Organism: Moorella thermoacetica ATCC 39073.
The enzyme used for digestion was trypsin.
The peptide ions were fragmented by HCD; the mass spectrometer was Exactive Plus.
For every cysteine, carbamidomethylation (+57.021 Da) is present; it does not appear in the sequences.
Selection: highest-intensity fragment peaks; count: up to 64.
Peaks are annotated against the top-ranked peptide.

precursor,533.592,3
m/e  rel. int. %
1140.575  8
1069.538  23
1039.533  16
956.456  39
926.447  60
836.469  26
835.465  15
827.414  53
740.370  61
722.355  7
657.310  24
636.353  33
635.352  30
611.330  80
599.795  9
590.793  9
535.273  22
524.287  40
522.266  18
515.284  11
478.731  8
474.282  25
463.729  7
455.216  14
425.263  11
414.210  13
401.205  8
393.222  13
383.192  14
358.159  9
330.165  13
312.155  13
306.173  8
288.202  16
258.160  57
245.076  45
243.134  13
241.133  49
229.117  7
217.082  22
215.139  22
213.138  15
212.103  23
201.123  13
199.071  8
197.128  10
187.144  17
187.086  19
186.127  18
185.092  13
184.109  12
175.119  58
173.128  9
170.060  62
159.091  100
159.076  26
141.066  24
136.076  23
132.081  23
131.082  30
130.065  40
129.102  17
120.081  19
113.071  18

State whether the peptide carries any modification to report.
No, nothing to report.

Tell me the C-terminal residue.
R, arginine.

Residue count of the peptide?
A total of 12 residues.

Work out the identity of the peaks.
immonium W 159.091, y1 175.119, a2 258.160, y6 827.414, y7 956.456, y3 474.282, y10(2+) 657.310, y8 1069.538, y8(2+) 535.273, y2 288.202, internal-LES-18 312.155, y6(2+) 414.210, internal-LES 330.165, y9-18(2+) 590.793, y9(2+) 599.795, internal-DEL 358.159, y4(2+) 306.173, y7(2+) 478.731

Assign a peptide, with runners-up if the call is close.
WVDELESEHWLR
Probability: 99%
Not ruled out: none

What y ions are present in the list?
y1, y2, y3, y4, y6, y7, y8, y9 and y10.

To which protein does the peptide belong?
Stage IV sporulation protein A (Moth_1319, Q2RIV7), residues 248 to 259.

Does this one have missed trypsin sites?
No.

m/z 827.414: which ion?
Assignment for m/z 827.414: y6, i.e. the last 6 residues (SEHWLR), charge 1+.